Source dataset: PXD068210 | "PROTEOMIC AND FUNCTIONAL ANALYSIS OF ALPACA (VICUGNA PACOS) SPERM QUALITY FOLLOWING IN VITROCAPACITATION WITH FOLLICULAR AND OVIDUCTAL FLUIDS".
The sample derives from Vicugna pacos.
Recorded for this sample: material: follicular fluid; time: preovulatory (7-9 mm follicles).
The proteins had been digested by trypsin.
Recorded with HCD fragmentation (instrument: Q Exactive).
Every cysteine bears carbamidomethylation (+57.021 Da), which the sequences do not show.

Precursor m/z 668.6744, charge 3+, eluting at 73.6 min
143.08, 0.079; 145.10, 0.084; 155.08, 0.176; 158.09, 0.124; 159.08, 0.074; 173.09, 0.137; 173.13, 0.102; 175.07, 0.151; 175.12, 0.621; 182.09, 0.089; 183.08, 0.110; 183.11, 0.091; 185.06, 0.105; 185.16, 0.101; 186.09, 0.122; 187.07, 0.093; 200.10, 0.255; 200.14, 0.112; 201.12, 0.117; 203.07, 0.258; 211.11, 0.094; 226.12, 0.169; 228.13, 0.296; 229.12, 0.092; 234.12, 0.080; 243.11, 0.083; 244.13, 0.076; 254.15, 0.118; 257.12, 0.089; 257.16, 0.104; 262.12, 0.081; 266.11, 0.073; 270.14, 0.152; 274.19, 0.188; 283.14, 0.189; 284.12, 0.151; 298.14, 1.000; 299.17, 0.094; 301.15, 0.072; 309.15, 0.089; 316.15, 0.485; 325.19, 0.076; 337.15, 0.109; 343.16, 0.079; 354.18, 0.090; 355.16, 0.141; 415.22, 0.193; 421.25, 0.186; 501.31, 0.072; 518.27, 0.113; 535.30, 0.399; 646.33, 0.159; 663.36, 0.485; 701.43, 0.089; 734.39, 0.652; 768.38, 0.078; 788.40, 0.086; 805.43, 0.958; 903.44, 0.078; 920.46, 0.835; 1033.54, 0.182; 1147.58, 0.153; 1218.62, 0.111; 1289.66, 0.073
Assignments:
  175.12 y1
  274.19 y2
  421.25 y3
  535.30 y4
  663.36 y5
  734.39 y6
  805.43 y7
  920.46 y8
  1033.54 y9
  1147.58 y10
  1218.62 y11
  1289.66 y12
  203.07 b2
  316.15 b3
  415.22 b4
  158.09 y1-NH3
  257.16 y2-NH3
  518.27 y4-NH3
  646.33 y5-NH3
  788.40 y7-NH3
  903.44 y8-NH3
  185.06 b2-H2O
  298.14 b3-H2O
  768.38 b8-H2O
  175.07 a2
  143.08 int(AA)
  145.10 int(AT-CO)
  155.08 int(AT-H2O)
  159.08 int(DA-CO)
  173.09 int(AT)
  173.13 int(SL-CO)
  183.11 int(SL-H2O)
  186.09 int(AN)
  187.07 int(DA)
  200.10 int(QA)
  200.14 int(VQ-CO)
  201.12 int(SL)
  226.12 int(ATA-H2O)
  228.13 int(VQ)
  229.12 int(LD)
  234.12 int(NF-CO)
  243.11 int(QN)
  244.13 int(ATA)
  257.12 int(AAN)
  262.12 int(NF)
  283.14 int(QAT-H2O)
  299.17 int(VQA)
  301.15 int(QAT)
  343.16 int(NLD)
Proposed sequence: DSLVQATAANLDAAQNFVR
Confidence: 99%
Elemental formula: C85H138N26O30 | Calculated monoisotopic mass: 2003.0072 Da | Organism: Vicugna pacos | Precursor neutral mass: 2003.001 Da